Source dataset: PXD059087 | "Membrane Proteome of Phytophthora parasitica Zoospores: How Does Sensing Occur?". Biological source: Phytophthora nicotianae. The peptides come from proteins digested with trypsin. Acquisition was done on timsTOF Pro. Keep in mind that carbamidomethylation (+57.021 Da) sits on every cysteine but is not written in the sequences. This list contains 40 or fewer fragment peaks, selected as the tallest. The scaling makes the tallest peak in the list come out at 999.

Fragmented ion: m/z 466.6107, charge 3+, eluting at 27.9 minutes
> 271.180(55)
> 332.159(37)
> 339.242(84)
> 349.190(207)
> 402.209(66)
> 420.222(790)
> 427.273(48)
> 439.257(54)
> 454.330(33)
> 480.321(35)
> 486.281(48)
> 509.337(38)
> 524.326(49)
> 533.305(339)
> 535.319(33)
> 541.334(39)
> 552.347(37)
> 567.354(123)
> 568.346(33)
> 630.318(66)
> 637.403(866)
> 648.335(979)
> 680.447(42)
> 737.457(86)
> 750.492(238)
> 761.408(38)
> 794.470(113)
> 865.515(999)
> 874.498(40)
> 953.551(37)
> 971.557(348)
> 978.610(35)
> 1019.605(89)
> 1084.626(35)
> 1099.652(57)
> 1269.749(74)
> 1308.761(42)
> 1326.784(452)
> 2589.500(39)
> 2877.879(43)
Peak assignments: y(4) (420.222), y(5) (533.305), y(6) (648.335), y(7) (761.408), y(8) (874.498), y(9) (971.557), y(9)^2 (486.281), y(10) (1099.652), y(12) (1269.749), y(13) (1326.784), b(5) (427.273), b(6) (524.326), b(7) (637.403), b(8) (750.492), b(9) (865.515), b(10) (978.610), y(3)-17 (332.159), y(4)-18 (402.209), y(6)-18 (630.318), y(9)-18 (953.551), y(13)-18 (1308.761), internal IKP (339.242), internal PLID (439.257)
Proposed sequence: AGGIKPLIDLASSR, almost certain, 99%
PTMs: none
Chemical formula: C61H108N18O19
Mass error: +4.6 ppm
Explained intensity: 84%
Bond coverage: 9 of 13
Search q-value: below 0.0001